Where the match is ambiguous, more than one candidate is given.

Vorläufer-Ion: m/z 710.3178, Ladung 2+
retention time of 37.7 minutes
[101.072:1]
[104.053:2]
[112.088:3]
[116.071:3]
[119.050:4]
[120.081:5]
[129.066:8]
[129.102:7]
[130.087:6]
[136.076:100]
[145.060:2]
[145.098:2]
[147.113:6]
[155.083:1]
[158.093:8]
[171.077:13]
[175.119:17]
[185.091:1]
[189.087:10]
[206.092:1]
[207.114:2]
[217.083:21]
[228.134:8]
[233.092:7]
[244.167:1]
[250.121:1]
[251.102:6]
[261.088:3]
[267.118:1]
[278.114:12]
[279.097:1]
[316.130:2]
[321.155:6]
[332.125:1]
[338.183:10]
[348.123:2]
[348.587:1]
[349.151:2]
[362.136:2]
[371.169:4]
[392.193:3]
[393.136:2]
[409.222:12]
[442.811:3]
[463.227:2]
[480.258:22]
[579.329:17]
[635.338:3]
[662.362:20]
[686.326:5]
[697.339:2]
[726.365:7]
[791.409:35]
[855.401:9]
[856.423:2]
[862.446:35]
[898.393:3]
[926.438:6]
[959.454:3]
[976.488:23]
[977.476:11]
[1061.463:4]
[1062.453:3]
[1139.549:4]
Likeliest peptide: TDYNAEM[+15.9949]VAAYR, very strong
Elemental formula: C60H90N16O22S
Monoisotopic mass: 1418.6136 Da
Backbone bonds with an ion: 9 of 11
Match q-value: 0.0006
From protein: M3 family oligoendopeptidase (HMPREF9195_00011, A0AA87THH3)
Location: 232-243
Neutral mass: 1418.621 Da
Stretches of unproven order: T1-D2, Y3-N4
Fragment annotation:
[101.072:1] <?>
[104.053:2] <immonium M>
[112.088:3] <immonium R-NH3>
[116.071:3] <?>
[119.050:4] <?>
[120.081:5] <?>
[129.066:8] <?>
[129.102:7] <?>
[130.087:6] <?>
[136.076:100] <immonium Y>
[145.060:2] <?>
[145.098:2] <?>
[147.113:6] <?>
[155.083:1] <?>
[158.093:8] <y1-NH3+>
[171.077:13] <?>
[175.119:17] <y1+>
[185.091:1] <?>
[189.087:10] <a2+>
[206.092:1] <?>
[207.114:2] <?>
[217.083:21] <b2+>
[228.134:8] <?>
[233.092:7] <?>
[244.167:1] <?>
[250.121:1] <int. YN-CO>
[251.102:6] <int. DY-CO>
[261.088:3] <?>
[267.118:1] <?>
[278.114:12] <int. YN>
[279.097:1] <int. DY>
[316.130:2] <?>
[321.155:6] <y2-NH3+>
[332.125:1] <?>
[338.183:10] <y2+>
[348.123:2] <int. AEM[+15.9949]>
[348.587:1] <?>
[349.151:2] <int. YNA>
[362.136:2] <b3-H2O+>
[371.169:4] <?>
[392.193:3] <y3-NH3+>
[393.136:2] <?>
[409.222:12] <y3+>
[442.811:3] <?>
[463.227:2] <y4-NH3+>
[480.258:22] <y4+>
[579.329:17] <y5+>
[635.338:3] <?>
[662.362:20] <y6-CH4SO+>
[686.326:5] <?>
[697.339:2] <?>
[726.365:7] <y6+>
[791.409:35] <y7-CH4SO+>
[855.401:9] <y7+>
[856.423:2] <?>
[862.446:35] <y8-CH4SO+>
[898.393:3] <?>
[926.438:6] <y8+>
[959.454:3] <?>
[976.488:23] <y9-CH4SO+>
[977.476:11] <?>
[1061.463:4] <?>
[1062.453:3] <?>
[1139.549:4] <y10-CH4SO+>

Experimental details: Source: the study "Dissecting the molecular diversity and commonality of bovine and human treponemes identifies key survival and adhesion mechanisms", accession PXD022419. The sample: organism: Treponema sp. T19; material: cell pellet. Digestion was done with trypsin. Mass spectrometer used: Q Exactive.